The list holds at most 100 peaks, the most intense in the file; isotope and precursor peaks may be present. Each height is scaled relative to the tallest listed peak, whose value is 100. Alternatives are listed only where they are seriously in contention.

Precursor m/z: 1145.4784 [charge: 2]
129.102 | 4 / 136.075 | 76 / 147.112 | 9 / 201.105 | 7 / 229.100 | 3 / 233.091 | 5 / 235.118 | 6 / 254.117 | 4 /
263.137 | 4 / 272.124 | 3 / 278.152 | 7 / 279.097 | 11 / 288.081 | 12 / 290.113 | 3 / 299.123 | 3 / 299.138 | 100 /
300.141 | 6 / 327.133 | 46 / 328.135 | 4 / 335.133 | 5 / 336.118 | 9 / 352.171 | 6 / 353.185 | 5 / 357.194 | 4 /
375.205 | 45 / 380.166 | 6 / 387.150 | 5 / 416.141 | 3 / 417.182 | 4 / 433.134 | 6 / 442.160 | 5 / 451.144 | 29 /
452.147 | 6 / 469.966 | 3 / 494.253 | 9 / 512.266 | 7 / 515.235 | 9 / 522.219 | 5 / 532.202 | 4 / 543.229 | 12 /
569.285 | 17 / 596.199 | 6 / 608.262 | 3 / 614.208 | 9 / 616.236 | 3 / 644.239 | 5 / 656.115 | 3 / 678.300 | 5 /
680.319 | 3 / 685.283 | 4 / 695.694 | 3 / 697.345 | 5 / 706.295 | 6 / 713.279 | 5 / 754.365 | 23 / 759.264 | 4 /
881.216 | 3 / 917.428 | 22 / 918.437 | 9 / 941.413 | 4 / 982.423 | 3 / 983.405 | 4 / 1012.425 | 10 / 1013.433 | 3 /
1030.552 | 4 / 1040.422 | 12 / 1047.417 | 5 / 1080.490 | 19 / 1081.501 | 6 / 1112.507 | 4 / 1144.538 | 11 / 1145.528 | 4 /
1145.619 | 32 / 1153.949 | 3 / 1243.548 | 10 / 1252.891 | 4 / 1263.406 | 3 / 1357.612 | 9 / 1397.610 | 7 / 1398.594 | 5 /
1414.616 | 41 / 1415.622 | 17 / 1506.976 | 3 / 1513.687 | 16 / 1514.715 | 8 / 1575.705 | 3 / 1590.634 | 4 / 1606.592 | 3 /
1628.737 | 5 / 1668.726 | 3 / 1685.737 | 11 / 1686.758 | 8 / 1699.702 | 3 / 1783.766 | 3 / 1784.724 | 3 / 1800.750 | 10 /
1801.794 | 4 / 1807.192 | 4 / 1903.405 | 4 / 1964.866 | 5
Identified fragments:
147.112: y1+
278.152: y2+
375.205: y3+
512.266: y4+
569.285: y5+
697.345: y6+
754.365: y7+
917.428: y8+
1080.490: y9+
1243.548: y10+
1357.612: y11+
1414.616: y12+
1513.687: y13+
1685.737: y15+
1800.750: y16+
982.423: y17++
327.133: b2+
129.102: y1-H2O+
357.194: y3-H2O+
494.253: y4-H2O+
680.319: y6-NH3+
1668.726: y15-NH3+
644.239: b5-H2O+
759.264: b6-H2O+
299.138: a2+
201.105: internal PM-CO
229.100: internal PM
235.118: internal HP
272.124: internal GDV
279.097: internal YD
288.081: internal DGD
335.133: internal GNY
336.118: internal YDG
380.166: internal GQGH
387.150: internal DGDV
442.160: internal YYD
451.144: internal YDGD
136.075: imm Y
300.141: a2+ M+1
328.135: b2+ M+1
452.147: internal YDGD M+1
918.437: y8+ M+1
1081.501: y9+ M+1
1415.622: y12+ M+1
Rank 1: YYYDGDVGNYYYGQGHPMK, probability 0.99
Modified residues: none
Monoisotopic mass: 2288.9473 Da
Precursor mass error: -2.2 ppm
Source protein: Histone deacetylase 1 (HDAC1, Q13547)
Location: 13-31
Residues whose order the peaks leave open: G5-D6

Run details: The sample originates from Homo sapiens. Sample conditions: clinical group: histologically normal; time: adult; material: monocytes; extract: basic reversed-phase peptide fractionation; method: basic reversed-phase fractionation, LTQ Orbitrap Elite; fraction: 07. The data were collected using HCD fragmentation.